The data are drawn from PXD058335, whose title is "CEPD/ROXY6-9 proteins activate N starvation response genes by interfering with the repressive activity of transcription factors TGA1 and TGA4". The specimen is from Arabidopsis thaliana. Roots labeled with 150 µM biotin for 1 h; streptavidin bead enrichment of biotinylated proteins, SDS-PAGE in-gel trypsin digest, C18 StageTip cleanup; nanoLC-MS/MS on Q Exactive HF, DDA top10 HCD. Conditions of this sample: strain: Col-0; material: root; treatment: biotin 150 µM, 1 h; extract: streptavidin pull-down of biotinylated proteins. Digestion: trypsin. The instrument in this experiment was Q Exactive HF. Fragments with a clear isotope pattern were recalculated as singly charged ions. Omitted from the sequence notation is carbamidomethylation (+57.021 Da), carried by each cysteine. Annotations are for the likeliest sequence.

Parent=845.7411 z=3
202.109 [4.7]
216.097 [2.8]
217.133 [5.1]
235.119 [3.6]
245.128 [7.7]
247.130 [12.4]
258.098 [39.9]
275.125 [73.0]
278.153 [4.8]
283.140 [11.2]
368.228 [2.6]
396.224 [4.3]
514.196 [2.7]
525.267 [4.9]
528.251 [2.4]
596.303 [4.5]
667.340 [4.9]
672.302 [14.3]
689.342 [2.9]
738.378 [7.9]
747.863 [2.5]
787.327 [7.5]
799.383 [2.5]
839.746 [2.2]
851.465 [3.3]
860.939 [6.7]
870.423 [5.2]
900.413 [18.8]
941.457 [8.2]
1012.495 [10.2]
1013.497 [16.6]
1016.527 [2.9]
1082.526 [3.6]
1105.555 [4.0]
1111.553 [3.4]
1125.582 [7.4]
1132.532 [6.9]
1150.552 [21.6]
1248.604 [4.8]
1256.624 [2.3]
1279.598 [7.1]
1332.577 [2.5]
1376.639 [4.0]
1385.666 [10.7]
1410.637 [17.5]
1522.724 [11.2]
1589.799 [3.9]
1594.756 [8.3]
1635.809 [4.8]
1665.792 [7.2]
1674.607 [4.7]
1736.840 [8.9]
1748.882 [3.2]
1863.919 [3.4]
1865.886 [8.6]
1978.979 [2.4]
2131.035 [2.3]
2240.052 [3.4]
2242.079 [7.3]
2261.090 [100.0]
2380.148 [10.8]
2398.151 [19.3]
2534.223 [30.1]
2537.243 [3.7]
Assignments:
278.153: y2 +MK
528.251: y4 +SY
672.302: y6 +GS
787.327: y7 +D
900.413: y8 +L
1013.497: y9 +I
1150.552: y10 +H
1279.598: y11 +E
1410.637: y12 +M
1594.756: y14 +AI
1665.792: y15 +A
1736.840: y16 +A
1865.886: y17 +E
1978.979: y18 +I
1082.526: y20(2+) +GQ
2261.090: y21 +P
2398.151: y22 +H
275.125: b2 +HH
799.383: b7
870.423: b8 +A
941.457: b9 +A
1012.495: b10 +A
1125.582: b11 +I
1256.624: b12 +M
1385.666: b13 +E
1522.724: b14 +H
1635.809: b15 +I
1748.882: b16 +L
1863.919: b17 +D
1132.532: y10-H2O
2380.148: y22-H2O
2240.052: b21-H2O
247.130: a2
839.746: prec-H2O(3+)
235.119: int. HP
283.140: int. PGQ
396.224: int. PGQI
525.267: int. PGQIE
596.303: int. PGQIEA
Possible identities:
  HHPGQIEAAAIMEHILDGSSYMK (99%)
PTMs: none
Calculated mass: 2534.2046 Da
Mass error: -1.2 ppm
Share of listed intensity explained: 74%
Bond coverage: 18 of 22
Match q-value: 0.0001
Observed mass: 2534.201 Da